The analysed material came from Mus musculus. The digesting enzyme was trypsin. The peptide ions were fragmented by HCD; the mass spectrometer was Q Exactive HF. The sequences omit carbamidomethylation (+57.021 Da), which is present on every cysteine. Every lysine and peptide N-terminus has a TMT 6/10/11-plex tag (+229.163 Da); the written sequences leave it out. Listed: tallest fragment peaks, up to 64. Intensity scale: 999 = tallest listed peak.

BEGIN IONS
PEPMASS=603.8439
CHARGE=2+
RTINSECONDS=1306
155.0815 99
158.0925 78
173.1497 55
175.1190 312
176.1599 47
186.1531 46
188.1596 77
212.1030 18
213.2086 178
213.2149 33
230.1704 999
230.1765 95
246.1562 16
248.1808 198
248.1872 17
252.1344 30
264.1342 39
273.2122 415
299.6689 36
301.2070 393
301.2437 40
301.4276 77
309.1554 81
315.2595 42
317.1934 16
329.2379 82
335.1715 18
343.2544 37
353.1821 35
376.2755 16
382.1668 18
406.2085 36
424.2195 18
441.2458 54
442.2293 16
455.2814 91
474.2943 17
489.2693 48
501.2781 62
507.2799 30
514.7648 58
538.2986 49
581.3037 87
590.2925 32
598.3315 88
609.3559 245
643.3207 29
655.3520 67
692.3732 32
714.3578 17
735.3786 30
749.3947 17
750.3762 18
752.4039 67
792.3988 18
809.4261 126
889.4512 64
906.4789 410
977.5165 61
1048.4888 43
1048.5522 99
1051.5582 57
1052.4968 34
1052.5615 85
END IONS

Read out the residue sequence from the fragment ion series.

The precursor at m/z 603.8439 with charge 2+ has a neutral mass of 1205.673 Da.

y ladder, read from the C-terminal end, beginning with water plus a proton (19.018):
y1 175.1190: +156.1012 = R
y2 246.1562: +71.0372 = A
y3 317.1934: +71.0372 = A
y5 501.2781: +184.0847 = a gap that could be P + S
y6 598.3315: +97.0534 = P
y7 655.3520: +57.0205 = G
y8 752.4039: +97.0519 = P
y9 809.4261: +57.0222 = G
y10 906.4789: +97.0528 = P
Step from the final y ion to the whole peptide (MH+): 300.20 = A with the terminal +229.16

b ions read from the N-terminal end; the starting point is a proton (1.007):
b1 301.2070: +300.1997 = A with the terminal +229.16
b3 455.2814: +154.0744 = a gap that could be G + P
b5 609.3559: +154.0745 = a gap that could be G + P

Result: APGPGP<184.0847>AAR, incomplete where a mass is shown.

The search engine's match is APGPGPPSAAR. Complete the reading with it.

PS accounts for the 184.0847 gap (calc. 184.085).
Calculated mass 1205.672 Da; observed 1205.673 Da.

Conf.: confident
Fragment assignments: [(175.1190, "y1"), (246.1562, "y2"), (317.1934, "y3"), (501.2781, "y5"), (598.3315, "y6"), (299.6689, "y6++"), (655.3520, "y7"), (752.4039, "y8"), (809.4261, "y9"), (906.4789, "y10"), (301.2070, "b1"), (455.2814, "b3"), (609.3559, "b5"), (158.0925, "y1-NH3"), (581.3037, "y6-NH3"), (735.3786, "y8-NH3"), (792.3988, "y9-NH3"), (889.4512, "y10-NH3"), (273.2122, "a1"), (155.0815, "int PG"), (212.1030, "int GPG"), (252.1344, "int PGP"), (309.1554, "int PGPG"), (353.1821, "int PPSA"), (406.2085, "int PGPGP"), (424.2195, "int PPSAA"), (230.1704, "tag ion")]